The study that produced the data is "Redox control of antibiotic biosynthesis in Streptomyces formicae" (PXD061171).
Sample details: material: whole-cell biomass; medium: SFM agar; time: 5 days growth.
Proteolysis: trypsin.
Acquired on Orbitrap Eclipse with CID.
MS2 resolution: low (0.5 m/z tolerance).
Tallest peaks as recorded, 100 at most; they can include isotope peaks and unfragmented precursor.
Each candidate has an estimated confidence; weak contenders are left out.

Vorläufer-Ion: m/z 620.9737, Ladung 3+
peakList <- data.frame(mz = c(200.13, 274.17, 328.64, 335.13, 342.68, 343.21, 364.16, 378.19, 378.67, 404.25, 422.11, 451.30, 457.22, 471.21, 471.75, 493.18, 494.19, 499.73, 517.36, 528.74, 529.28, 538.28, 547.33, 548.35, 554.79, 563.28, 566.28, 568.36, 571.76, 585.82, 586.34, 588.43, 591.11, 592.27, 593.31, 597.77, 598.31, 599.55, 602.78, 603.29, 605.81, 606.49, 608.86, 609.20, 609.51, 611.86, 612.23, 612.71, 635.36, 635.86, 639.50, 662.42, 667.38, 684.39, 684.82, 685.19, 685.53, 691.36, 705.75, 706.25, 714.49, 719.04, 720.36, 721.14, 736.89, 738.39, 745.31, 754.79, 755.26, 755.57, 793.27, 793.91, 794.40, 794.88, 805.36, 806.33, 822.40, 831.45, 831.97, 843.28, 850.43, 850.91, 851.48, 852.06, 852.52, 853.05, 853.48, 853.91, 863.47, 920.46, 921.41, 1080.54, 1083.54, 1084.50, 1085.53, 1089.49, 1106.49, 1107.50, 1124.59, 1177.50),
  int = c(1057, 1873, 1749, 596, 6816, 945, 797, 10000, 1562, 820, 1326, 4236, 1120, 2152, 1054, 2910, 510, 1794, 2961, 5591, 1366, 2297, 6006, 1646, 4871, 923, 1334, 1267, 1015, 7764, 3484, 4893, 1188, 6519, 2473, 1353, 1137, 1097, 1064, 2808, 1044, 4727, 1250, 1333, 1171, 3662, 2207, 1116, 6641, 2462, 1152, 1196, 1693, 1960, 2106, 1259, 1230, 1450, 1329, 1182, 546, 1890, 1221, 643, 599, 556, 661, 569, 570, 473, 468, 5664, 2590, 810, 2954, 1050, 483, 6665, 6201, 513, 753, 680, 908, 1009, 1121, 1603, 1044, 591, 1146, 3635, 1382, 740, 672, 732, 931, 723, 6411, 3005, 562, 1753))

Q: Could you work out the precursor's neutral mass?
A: 1859.899 Da [(m/z − 1.00728) × 3].

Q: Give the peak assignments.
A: 335.13 = y2+; 422.11 = y3+; 493.18 = y4+; 592.27 = y5+; 691.36 = y6+; 805.36 = y7+; 920.46 = y8+; 1106.49 = y9+; 1177.50 = y10+; 547.33 = b3+; 684.39 = b4+; 342.68 = b4++; 378.19 = b5++; 471.21 = b6++; 528.74 = b7++; 585.82 = b8++; 635.36 = b9++; 684.82 = b10++; 720.36 = b11++; 1089.49 = y9-NH3+; 667.38 = b4-NH3+; 738.39 = b5-NH3+; 754.79 = b12-H2O++; 494.19 = y4+ iso1; 548.35 = b3+ iso1; 593.31 = y5+ iso1; 806.33 = y7+ iso1; 921.41 = y8+ iso1; 1107.50 = y9+ iso1

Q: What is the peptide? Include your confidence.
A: {"[+304.2071]-GGQHAWDNVVASC[+57.0215]R": "99%"}

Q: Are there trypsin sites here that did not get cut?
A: No missed cleavages.

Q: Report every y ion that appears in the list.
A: y2, y3, y4, y5, y6, y7, y8, y9 and y10.

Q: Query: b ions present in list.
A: b3, b4, b5, b6, b7, b8, b9, b10 and b11.